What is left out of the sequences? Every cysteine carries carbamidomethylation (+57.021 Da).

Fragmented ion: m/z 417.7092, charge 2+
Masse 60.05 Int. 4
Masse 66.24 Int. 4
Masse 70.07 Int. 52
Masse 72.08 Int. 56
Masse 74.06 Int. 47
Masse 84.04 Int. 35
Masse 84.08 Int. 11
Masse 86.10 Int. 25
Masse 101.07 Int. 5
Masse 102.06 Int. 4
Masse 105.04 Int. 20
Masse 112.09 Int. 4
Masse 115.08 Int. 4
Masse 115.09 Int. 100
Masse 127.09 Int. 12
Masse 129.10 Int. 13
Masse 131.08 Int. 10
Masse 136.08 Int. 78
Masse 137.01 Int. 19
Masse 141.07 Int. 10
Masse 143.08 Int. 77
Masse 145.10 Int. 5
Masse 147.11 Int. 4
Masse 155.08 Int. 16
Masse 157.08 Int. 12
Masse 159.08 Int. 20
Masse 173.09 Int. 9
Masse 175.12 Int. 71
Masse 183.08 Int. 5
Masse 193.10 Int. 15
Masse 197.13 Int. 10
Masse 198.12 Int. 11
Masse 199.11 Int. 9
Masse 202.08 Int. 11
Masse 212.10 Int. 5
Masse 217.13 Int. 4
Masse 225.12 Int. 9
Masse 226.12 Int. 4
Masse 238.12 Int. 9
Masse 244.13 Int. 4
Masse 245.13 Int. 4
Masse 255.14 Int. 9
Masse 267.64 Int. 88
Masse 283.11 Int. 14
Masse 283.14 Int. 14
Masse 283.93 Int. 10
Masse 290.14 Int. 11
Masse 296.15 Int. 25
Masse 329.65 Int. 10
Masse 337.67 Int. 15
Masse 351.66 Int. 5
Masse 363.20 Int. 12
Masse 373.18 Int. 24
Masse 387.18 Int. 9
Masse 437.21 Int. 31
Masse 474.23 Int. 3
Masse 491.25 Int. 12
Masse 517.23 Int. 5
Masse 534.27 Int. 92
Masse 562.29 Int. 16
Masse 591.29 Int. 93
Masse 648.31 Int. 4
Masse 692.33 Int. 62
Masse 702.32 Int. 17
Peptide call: AATGPFDR [very strong, 99%]
Molecular formula: C36H55N11O12
Theoretical neutral mass: 833.4032 Da
Mass error: +0.8 ppm
Intensity explained: 64%
Bonds covered: 6 of 7
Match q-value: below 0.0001
Stretches of unproven order: none
Ions assigned: {"70.07": "immonium P", "74.06": "immonium T", "112.09": "immonium R-17", "115.09": "a2", "127.09": "int. GP-28", "131.08": "int. TG-28", "141.07": "int. TG-18", "143.08": "b2", "145.10": "int. AT-28", "155.08": "int. GP", "159.08": "int. TG", "173.09": "int. AT", "175.12": "y1", "217.13": "int. PF-28", "226.12": "b3-18", "244.13": "b3", "245.13": "int. PF", "267.64": "y4^2+", "283.14": "b4-18", "290.14": "y2", "296.15": "y5^2+", "337.67": "y6-18^2+", "373.18": "y7-18^2+", "437.21": "y3", "534.27": "y4", "591.29": "y5", "692.33": "y6"}

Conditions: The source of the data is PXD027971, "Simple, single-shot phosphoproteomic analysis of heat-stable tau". Organisms in this study: Macaca mulatta and Rattus norvegicus. Recorded for this sample: material: dorsolateral prefrontal cortex; time: 19.5 years of age; age group: aged, low tau phosphorylation; extract: heat-stable fraction, total lysate (unenriched). Proteins were subjected to digestion with trypsin. The mass spectrometer used for acquisition was Q Exactive.